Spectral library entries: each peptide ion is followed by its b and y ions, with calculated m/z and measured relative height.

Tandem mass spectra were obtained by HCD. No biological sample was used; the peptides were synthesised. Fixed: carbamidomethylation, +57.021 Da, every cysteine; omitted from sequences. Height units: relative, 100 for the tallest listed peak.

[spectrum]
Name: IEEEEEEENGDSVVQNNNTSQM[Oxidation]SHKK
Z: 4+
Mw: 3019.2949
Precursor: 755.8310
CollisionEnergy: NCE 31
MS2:
147.113 [4] [y1] 243.134 [30] [b2] 372.177 [14] [b3] 499.299 [3] [y4] 501.219 [14] [b4] 595.783 [4] [y10++]
630.262 [16] [b5] 652.804 [29] [y11++] 716.833 [46] [y12++] 759.304 [22] [b6] 766.368 [100] [y13++] 815.902 [26] [y14++]
859.418 [48] [y15++] 861.425 [5] [y7] 888.347 [17] [b7] 916.931 [20] [y16++] 945.442 [35] [y17++] 1002.464 [19] [y18++]
1076.515 [6] [y9] 1304.601 [12] [y11]

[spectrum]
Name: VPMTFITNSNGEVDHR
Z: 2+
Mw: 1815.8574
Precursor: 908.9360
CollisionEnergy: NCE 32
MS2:
175.119 [13] [y1] 197.128 [15] [b2] 312.178 [100] [y2] 328.169 [5] [b3] 427.205 [5] [y3] 429.217 [10] [b4]
514.231 [1] [y9++] 526.273 [6] [y4] 564.755 [2] [y10++] 576.285 [9] [b5] 621.297 [2] [y11++] 655.316 [2] [y5]
689.369 [5] [b6] 694.831 [2] [y12++] 712.337 [7] [y6] 745.355 [5] [y13++] 790.417 [1] [b7] 810.875 [1] [y14++]
826.380 [8] [y7] 859.402 [17] [y15++] 904.460 [1] [b8] 913.412 [15] [y8] 991.492 [1] [b9] 1027.455 [20] [y9]
1105.535 [1] [b10] 1128.503 [58] [y10] 1162.556 [1] [b11] 1241.587 [29] [y11] 1388.655 [19] [y12] 1390.667 [1] [b13]
1489.703 [13] [y13] 1505.694 [1] [b14] 1620.744 [10] [y14] 1642.753 [1] [b15] 1717.796 [1] [y15]

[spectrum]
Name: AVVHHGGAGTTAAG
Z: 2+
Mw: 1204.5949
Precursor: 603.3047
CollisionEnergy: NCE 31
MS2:
147.076 [26] [y2] 171.113 [10] [b2] 218.114 [7] [y3] 270.181 [6] [b3] 319.161 [6] [y4] 393.704 [9] [b9++]
407.240 [7] [b4] 444.228 [31] [b10++] 494.752 [91] [b11++] 530.270 [100] [b12++] 544.299 [10] [b5] 565.789 [48] [b13++]
729.379 [15] [b8] 786.401 [11] [b9] 887.448 [12] [b10] 936.428 [5] [y11] 988.496 [15] [b11] 1059.533 [15] [b12]

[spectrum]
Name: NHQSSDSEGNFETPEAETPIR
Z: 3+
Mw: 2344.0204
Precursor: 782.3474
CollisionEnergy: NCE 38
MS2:
175.119 [20] [y1] 234.104 [1] [b4++] 252.109 [47] [b2] 335.133 [2] [b6++] 378.649 [3] [b7++] 380.168 [24] [b3]
385.256 [21] [y3] 456.743 [23] [y8++] 467.200 [12] [b4] 486.303 [37] [y4] 554.232 [5] [b5] 602.237 [5] [b11++]
615.346 [15] [y5] 669.259 [15] [b6] 686.383 [48] [y6] 756.291 [8] [b7] 815.426 [24] [y7] 885.333 [9] [b8]
912.479 [100] [y8] 942.355 [11] [b9] 1013.526 [23] [y9] 1056.398 [20] [b10] 1142.569 [15] [y10] 1203.466 [3] [b11]
1289.637 [3] [y11] 1332.509 [2] [b12]

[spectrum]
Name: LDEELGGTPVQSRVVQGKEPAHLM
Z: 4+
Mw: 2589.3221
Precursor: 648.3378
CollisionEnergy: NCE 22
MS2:
150.058 [5] [y1] 229.118 [18] [b2] 263.142 [4] [y2] 358.161 [9] [b3] 487.203 [21] [b4] 505.758 [1] [y9++]
527.284 [3] [y14+++] 568.291 [2] [y5] 592.658 [26] [y16+++] 600.288 [9] [b5] 626.340 [8] [y17+++] 645.347 [17] [y18+++]
664.355 [100] [y19+++] 702.049 [36] [y20+++] 726.393 [2] [y13++] 745.063 [11] [y21+++] 776.736 [1] [b22+++] 788.078 [9] [y22+++]
790.422 [3] [y14++] 790.918 [2] [b15++] 814.431 [2] [b23+++] 825.429 [1] [y7] 826.420 [8] [y23+++] 888.483 [19] [y16++]
967.517 [2] [y18++] 996.028 [5] [y19++] 1052.570 [3] [y20++]

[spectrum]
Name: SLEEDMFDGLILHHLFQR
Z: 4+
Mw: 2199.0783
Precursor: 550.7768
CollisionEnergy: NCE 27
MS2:
201.123 [33] [b2] 419.228 [16] [y6++] 450.246 [7] [y3] 450.254 [7] [y11+++] 475.770 [15] [y7++] 532.312 [38] [y8++]
542.957 [6] [y13+++] 563.330 [6] [y4] 574.235 [14] [b5] 617.364 [61] [y10++] 674.878 [100] [y11++] 700.389 [10] [y5]
705.276 [7] [b6] 748.412 [78] [y12++] 813.932 [11] [y13++] 837.448 [10] [y6] 871.446 [33] [y14++]

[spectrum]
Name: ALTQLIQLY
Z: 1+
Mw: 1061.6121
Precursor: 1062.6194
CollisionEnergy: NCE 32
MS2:
182.081 [11] [y1] 185.128 [21] [b2] 286.176 [13] [b3] 295.165 [3] [y2] 414.235 [58] [b4] 423.224 [5] [y3]
527.319 [100] [b5] 536.308 [2] [y4] 640.403 [32] [b6] 768.461 [15] [b7] 881.545 [7] [b8]

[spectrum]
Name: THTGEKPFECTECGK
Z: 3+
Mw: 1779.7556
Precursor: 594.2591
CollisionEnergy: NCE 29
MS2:
204.134 [2] [y2] 239.114 [29] [b2] 340.162 [4] [b3] 364.165 [3] [y3] 376.190 [1] [b7++] 377.647 [1] [y6++]
397.183 [1] [b4] 449.725 [1] [b8++] 493.208 [1] [y4] 514.246 [1] [b9++] 526.226 [1] [b5] 564.228 [6] [y9++]
594.255 [100] [y5] 594.261 [100] [b10++] 628.276 [3] [y10++] 644.785 [1] [b11++] 654.321 [1] [b6] 692.797 [1] [y11++]
709.306 [1] [b12++] 721.308 [9] [y12++] 754.286 [4] [y6] 771.832 [38] [y13++] 817.832 [1] [b14++] 883.328 [3] [y7]
1030.397 [1] [y8] 1127.450 [6] [y9]

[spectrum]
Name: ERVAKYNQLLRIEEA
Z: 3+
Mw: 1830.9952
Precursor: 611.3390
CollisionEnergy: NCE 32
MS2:
365.708 [16] [y6++] 374.211 [10] [b6++] 431.233 [26] [b7++] 456.257 [29] [b4] 543.301 [13] [y9++] 584.352 [43] [b5]
617.325 [33] [y5] 686.396 [18] [b11++] 730.409 [100] [y6] 742.938 [10] [b12++] 747.415 [15] [b6] 807.460 [55] [b13++]
843.493 [71] [y7] 871.981 [28] [b14++] 971.552 [44] [y8] 1085.595 [14] [y9]

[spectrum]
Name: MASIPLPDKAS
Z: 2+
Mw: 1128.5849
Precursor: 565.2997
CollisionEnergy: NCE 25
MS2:
106.050 [2] [y1] 177.087 [1] [y2] 203.085 [10] [b2] 290.117 [16] [b3] 305.182 [1] [y3] 364.203 [9] [y7++]
403.201 [11] [b4] 420.745 [1] [y8++] 464.261 [1] [y9++] 499.779 [1] [y10++] 500.254 [1] [b5] 512.778 [2] [b10++]
517.262 [20] [y5] 613.338 [1] [b6] 630.346 [2] [y6] 710.391 [5] [b7] 727.398 [100] [y7] 825.417 [1] [b8]
840.483 [3] [y8] 927.515 [9] [y9] 953.512 [1] [b9] 998.552 [3] [y10] 1024.550 [1] [b10]